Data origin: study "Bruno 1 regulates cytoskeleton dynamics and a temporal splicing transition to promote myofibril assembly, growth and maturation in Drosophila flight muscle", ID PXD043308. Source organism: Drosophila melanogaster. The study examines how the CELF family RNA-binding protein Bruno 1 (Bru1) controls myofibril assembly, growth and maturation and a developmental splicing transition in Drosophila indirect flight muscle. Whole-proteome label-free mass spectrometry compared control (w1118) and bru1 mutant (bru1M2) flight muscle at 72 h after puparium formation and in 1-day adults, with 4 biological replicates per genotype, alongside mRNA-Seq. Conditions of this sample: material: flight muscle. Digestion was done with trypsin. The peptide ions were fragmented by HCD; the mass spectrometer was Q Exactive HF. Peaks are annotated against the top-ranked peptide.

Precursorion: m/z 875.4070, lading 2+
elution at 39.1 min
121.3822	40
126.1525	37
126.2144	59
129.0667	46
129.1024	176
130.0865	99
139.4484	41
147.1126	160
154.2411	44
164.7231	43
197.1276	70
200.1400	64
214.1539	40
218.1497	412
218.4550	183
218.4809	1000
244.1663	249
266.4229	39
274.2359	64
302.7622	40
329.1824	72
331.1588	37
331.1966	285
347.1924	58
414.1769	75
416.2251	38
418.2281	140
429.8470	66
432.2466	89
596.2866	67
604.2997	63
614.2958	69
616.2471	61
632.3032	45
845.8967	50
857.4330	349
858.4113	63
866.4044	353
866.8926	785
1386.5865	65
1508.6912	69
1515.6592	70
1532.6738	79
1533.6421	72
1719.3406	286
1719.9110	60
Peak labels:
| m/z | ion |
|---|---|
| 129.1024 | y_1-H2O+ |
| 130.0865 | y_1-NH3+ |
| 147.1126 | y_1+ |
| 200.1400 | y_2-H2O+ |
| 214.1539 | a_2+ |
| 218.1497 | y_2+ |
| 329.1824 | y_3-H2O+ |
| 347.1924 | y_3+ |
| 418.2281 | y_4+ |
| 604.2997 | y_6+ |
| 866.4044 | precursor-H2O++ |
| 866.8926 | precursor-NH3++ |
| 1386.5865 | b_12-NH3+ |
| 1508.6912 | y_13+ |
| 1515.6592 | b_13-NH3+ |
| 1532.6738 | b_13+ |
Possible peptides:
1. QLNEDDRQFGEAEAK | high
Modifications: none | Explained intensity: 42% | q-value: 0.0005 | Protein match: Iron-sulfur cluster assembly 2 homolog, mitochondrial (Dmel\CG13623, Q9VC65) | Residues: 76-90 | Organism: Drosophila melanogaster